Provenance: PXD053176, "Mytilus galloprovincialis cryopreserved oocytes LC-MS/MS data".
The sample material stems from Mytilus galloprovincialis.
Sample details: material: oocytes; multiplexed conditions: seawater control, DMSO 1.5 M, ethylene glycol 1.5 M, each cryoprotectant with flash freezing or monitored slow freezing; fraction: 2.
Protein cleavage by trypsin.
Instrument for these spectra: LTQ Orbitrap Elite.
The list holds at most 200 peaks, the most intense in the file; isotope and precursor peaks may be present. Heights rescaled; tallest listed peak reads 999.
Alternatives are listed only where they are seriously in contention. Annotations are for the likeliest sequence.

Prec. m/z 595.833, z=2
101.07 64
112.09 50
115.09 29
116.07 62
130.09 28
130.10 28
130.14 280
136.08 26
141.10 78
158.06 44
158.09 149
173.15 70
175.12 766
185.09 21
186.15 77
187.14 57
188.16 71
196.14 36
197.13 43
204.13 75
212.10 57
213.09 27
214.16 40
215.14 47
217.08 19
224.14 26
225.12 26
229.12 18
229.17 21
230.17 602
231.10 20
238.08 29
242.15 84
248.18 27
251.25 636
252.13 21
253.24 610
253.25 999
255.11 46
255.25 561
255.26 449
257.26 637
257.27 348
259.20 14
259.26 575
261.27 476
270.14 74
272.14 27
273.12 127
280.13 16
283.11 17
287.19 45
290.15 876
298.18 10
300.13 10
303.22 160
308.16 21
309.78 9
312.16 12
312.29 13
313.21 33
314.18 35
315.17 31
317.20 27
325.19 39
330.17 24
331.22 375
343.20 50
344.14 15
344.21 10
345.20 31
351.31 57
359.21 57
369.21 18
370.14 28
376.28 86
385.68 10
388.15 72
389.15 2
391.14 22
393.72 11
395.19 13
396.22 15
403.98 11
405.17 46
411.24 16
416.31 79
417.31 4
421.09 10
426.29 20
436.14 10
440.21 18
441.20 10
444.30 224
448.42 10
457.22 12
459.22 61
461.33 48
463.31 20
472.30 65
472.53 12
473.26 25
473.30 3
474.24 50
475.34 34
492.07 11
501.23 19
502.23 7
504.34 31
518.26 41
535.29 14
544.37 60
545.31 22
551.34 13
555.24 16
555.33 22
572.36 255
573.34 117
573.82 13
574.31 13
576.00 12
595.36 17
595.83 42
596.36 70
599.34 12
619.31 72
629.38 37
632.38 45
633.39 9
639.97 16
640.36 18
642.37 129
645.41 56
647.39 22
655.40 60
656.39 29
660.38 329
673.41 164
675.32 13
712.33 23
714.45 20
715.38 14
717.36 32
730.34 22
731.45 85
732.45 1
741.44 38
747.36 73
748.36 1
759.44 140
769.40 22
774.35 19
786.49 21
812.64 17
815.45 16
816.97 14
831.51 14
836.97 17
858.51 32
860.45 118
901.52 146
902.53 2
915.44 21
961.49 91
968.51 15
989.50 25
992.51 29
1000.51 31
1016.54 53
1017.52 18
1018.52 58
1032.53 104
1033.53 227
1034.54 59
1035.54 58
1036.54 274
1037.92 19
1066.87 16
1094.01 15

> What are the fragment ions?
y2 at 290.15 | y1 at 175.12 | intact tag at 230.17 | b1 at 331.22 | reporter at 130.14 | b3 at 572.36 | b2 at 444.30 | b4 at 673.41 | a1 at 303.22 | y1-NH3 at 158.09 | b6 at 901.52 | y2-NH3 at 273.12 | y7 at 860.45 | a2 at 416.31 | y6 at 747.36 | y3-NH3 at 388.15 | y5 at 619.31 | immonium Q at 101.07 | b4-H2O at 655.40 | a3 at 544.37 | a4 at 645.41 | b7 at 1016.54 | int. IQT at 343.20 | immonium R-NH3 at 112.09 | y3 at 405.17 | precursor++ at 595.83 | y4 at 518.26 | int. IQT-H2O at 325.19 | y2-H2O at 272.14 | int. TLD at 330.17 | y6-NH3 at 730.34 | b3-NH3 at 555.33 | b5 at 786.49 | b2-H2O at 426.29 | y4-NH3 at 501.23 | int. LDD at 344.14 | int. TLD-H2O at 312.16 | a2 13C at 417.31 | b6 13C at 902.53 | y3-NH3 13C at 389.15 | y6 13C at 748.36

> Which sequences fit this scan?
1. [TMT6plex]-TIQTLDDR, probability 99%

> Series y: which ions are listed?
y1, y2, y3, y4, y5, y6 and y7.

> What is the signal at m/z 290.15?
m/z 290.15 is assigned as y2, that is, the last 2 residues (DR), charge 1+.

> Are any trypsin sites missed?
The peptide contains none.

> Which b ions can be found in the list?
b1, b2, b3, b4, b5, b6 and b7.